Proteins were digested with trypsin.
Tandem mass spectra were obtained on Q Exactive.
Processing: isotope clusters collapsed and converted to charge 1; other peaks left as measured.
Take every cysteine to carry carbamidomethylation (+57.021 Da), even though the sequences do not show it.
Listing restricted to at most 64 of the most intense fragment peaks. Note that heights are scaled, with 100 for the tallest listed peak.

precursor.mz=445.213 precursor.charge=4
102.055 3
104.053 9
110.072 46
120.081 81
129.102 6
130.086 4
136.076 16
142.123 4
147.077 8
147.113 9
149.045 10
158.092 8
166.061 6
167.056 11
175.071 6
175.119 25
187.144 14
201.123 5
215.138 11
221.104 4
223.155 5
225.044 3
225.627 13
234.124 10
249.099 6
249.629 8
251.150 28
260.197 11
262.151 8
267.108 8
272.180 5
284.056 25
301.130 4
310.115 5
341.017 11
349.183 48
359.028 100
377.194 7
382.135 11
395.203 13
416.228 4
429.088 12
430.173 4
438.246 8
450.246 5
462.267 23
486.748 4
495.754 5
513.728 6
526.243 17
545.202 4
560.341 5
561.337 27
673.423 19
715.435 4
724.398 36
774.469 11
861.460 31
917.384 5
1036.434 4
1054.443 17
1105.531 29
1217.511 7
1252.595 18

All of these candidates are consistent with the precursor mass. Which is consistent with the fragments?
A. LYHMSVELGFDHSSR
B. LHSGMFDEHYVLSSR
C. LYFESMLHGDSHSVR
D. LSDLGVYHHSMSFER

B, LHSGMFDEHYVLSSR. The b and y ions that match come to 3 for A, 16 for B, 1 for C and 2 for D.

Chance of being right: 99%
What each peak is: {"102.055": "imm E", "104.053": "imm M", "110.072": "imm H", "120.081": "imm F", "136.076": "imm Y", "147.077": "int(SS-CO)", "158.092": "y1-NH3", "175.071": "int(SS)", "175.119": "y1", "201.123": "int(LS)", "223.155": "a2", "249.099": "int(EH-H2O)", "251.150": "b2", "262.151": "y2", "267.108": "int(EH)", "301.130": "int(HY)", "349.183": "y3", "377.194": "b4-H2O", "382.135": "int(DEH)", "395.203": "b4", "430.173": "int(EHY)", "462.267": "y4", "486.748": "y8-H2O^2", "495.754": "y8^2", "526.243": "b5", "545.202": "int(DEHY)", "561.337": "y5", "724.398": "y6", "861.460": "y7", "917.384": "b8", "1036.434": "b9-H2O", "1054.443": "b9", "1105.531": "y9", "1217.511": "b10", "1252.595": "y10"}